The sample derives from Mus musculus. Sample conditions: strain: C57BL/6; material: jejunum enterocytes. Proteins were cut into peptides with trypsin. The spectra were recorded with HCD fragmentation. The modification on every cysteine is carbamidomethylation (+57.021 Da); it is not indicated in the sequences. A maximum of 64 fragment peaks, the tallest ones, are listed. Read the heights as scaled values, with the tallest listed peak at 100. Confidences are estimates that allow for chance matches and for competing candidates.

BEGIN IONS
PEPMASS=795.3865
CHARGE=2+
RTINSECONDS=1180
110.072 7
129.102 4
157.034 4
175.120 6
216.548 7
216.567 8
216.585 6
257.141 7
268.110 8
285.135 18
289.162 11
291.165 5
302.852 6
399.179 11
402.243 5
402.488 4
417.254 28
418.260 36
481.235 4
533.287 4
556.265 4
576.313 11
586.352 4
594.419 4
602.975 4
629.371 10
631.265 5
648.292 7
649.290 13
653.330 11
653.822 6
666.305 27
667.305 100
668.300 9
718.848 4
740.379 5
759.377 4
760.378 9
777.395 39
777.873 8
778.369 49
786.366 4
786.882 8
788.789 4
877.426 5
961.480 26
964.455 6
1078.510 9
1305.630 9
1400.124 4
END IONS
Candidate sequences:
#1 FHNLNSHSHNNLR, probability 0.99
Chemical formula: C67H100N26O20 | Error: -1.4 ppm | Backbone bonds with an ion: 8 of 12 | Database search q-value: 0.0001 | Protein's organism: Mus musculus | Measured neutral mass: 1588.758 Da | Residues whose order the peaks leave open: F1-H2, S8-N10, N11-L12
Marked peaks: 285.135 is b2; 653.330 is y11++; 399.179 is b3; 1078.510 is y9; 1305.630 is y11; 786.882 is precursor-NH3++; 110.072 is imm. H; 257.141 is a2; 175.120 is y1; 964.455 is y8; 402.243 is y3; 740.379 is y6; 877.426 is y7